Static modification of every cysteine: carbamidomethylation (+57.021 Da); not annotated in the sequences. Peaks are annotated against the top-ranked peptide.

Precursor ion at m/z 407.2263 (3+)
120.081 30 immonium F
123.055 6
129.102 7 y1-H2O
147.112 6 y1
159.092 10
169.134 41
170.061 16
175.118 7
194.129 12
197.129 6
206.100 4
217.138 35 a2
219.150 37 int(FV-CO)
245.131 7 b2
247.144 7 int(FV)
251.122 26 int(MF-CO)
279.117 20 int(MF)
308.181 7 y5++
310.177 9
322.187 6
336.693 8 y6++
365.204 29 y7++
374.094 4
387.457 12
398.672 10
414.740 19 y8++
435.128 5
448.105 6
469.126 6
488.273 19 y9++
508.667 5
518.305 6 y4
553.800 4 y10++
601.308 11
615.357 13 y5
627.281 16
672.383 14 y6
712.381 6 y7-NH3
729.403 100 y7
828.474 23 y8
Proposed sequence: IMFVGGPNTRK - firm
Modified residues: none
Chemical formula: C54H90N16O14S
Mass error: +2.3 ppm
Share of listed intensity explained: 69%
Cleavages seen: 8 of 10
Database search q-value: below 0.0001
Organism: Mus musculus
Measured neutral mass: 1218.657 Da

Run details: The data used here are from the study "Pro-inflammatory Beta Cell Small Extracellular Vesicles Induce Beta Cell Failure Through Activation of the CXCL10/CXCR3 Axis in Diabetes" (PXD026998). The specimen is from Mus musculus. Enzyme: trypsin. Precursors were fragmented using HCD; instrument: Orbitrap Fusion Lumos.